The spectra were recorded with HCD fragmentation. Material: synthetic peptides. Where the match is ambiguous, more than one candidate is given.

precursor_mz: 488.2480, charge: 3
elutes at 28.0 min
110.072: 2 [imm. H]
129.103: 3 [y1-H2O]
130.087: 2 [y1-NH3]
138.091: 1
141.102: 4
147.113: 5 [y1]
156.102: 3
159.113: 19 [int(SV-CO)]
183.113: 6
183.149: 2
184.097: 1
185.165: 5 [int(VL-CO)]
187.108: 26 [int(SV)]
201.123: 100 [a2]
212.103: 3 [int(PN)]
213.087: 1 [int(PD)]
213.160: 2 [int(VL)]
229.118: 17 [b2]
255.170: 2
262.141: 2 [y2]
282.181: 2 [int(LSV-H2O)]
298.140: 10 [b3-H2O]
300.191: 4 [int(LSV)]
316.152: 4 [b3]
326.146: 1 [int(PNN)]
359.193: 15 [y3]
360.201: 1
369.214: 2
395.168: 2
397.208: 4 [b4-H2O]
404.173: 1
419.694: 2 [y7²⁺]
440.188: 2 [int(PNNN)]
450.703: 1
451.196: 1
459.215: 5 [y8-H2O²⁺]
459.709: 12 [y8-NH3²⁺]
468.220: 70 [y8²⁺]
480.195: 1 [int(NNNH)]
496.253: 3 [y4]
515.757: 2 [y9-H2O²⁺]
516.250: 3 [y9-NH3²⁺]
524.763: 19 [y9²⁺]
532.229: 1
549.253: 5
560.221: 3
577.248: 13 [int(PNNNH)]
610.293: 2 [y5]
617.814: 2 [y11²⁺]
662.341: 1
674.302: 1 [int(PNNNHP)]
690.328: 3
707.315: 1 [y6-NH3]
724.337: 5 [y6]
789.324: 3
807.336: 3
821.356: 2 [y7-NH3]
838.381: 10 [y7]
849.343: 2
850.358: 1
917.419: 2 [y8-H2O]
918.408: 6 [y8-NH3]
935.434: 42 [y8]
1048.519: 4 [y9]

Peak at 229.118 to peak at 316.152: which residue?
They sit 87.034 apart, and that matches serine (S) (residue mass 87.032).

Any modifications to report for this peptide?
None.

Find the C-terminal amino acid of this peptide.
K (lysine).

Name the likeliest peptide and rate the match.
DLSVLPNNNHPDK
ID confidence: 99%

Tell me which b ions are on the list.
b2 and b3.

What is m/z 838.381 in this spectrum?
The signal at m/z 838.381 corresponds to y7, namely the last 7 residues (NNNHPDK), charge 1+.